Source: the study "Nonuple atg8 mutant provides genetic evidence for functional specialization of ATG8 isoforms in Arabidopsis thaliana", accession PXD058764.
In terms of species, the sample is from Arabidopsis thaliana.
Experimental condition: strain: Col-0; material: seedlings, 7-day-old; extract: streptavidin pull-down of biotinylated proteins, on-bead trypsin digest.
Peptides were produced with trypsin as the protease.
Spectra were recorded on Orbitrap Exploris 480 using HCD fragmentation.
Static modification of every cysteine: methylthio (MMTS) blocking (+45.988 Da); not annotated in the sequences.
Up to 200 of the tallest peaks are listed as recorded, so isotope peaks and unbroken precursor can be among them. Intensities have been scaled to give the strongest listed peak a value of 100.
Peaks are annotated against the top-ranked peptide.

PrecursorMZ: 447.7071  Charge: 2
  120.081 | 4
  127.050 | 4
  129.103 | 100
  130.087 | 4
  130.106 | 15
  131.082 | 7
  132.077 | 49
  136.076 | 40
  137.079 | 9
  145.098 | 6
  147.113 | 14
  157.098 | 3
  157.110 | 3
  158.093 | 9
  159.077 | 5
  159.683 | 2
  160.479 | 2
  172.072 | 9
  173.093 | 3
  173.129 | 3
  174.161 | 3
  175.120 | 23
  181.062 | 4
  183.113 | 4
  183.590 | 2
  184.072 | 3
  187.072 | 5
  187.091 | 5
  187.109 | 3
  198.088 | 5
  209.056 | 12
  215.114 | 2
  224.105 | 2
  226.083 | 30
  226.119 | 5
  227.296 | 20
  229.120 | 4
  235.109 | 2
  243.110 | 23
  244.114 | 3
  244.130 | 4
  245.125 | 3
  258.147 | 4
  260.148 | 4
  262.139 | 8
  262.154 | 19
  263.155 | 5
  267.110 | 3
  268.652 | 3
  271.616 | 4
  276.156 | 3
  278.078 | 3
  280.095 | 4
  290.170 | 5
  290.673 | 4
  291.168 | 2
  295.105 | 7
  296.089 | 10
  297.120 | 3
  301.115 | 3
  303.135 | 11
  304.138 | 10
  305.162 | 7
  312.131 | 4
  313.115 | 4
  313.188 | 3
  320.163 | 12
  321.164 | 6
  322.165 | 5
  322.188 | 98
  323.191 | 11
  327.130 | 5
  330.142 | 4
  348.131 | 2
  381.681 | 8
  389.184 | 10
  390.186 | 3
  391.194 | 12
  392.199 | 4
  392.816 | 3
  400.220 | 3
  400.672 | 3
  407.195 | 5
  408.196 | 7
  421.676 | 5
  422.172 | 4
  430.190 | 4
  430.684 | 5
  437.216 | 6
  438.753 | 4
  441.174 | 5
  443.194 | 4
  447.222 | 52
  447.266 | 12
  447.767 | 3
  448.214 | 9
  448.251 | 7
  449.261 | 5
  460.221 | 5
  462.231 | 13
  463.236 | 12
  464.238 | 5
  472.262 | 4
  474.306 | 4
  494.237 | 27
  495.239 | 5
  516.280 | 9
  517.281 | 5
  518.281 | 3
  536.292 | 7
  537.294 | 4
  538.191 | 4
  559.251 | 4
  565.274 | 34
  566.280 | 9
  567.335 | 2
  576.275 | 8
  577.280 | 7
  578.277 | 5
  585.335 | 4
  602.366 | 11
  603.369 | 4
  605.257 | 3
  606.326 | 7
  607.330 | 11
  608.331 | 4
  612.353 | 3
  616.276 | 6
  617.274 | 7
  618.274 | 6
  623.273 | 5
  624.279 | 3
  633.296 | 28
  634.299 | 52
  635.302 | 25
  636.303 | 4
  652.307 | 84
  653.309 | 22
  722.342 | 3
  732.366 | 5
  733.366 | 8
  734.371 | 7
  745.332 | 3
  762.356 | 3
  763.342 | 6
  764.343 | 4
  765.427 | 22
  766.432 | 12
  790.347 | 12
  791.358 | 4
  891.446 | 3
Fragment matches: 120.08: imm(F), 157.11: y1-H2O, 158.09: y1-NH3, 175.12: y1, 215.11: a2, 226.08: b2-NH3, 243.11: b2, 244.11: b2 iso1, 305.16: y2-NH3, 312.13: b3-H2O, 313.12: b3-NH3, 322.19: y2, 323.19: y2 iso1, 330.14: b3, 381.68: y7-H2O(2+), 437.22: y3, 441.17: b5-NH3, 494.24: y4, 495.24: y4 iso1, 565.27: y5, 566.28: y5 iso1, 634.30: y6-H2O, 635.30: y6-H2O iso1, 636.30: y6-H2O iso2, 652.31: y6, 653.31: y6 iso1, 762.36: y7-H2O, 763.34: y7-NH3, 764.34: y7-NH3 iso1
Possible identities: {"NQSAGDFR": "near certain"}
Modifications: none | Mass error: +0.6 ppm | Backbone bonds with an ion: 6 of 7 | Order taken from the database: N1-Q2